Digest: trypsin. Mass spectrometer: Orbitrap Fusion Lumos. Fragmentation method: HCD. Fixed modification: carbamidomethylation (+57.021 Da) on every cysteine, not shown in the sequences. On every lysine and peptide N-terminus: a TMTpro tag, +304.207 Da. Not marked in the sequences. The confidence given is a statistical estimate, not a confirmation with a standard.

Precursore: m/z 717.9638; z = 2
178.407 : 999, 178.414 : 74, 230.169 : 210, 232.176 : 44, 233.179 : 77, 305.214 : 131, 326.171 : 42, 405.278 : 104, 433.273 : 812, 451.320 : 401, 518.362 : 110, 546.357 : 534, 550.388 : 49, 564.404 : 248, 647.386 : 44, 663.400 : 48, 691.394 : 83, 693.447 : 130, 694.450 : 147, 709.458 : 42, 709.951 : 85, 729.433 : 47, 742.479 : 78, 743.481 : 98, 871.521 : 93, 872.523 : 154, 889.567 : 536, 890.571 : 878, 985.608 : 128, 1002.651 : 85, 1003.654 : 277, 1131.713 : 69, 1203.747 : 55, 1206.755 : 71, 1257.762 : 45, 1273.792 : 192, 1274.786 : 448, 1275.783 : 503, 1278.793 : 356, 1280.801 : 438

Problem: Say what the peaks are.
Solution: {"451.320": "y1+", "564.404": "y2+", "693.447": "y3+", "889.567": "y5+", "1002.651": "y6+", "433.273": "b1+", "546.357": "b2+", "742.479": "b4+", "871.521": "b5+", "405.278": "a1+", "518.362": "a2+", "326.171": "int(PVE)", "305.214": "cleaved tag"}

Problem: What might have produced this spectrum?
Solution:
1. QLPVELK - 0.98

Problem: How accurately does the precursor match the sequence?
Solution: Theoretical m/z = 717.9624, thus error = +1.9 ppm.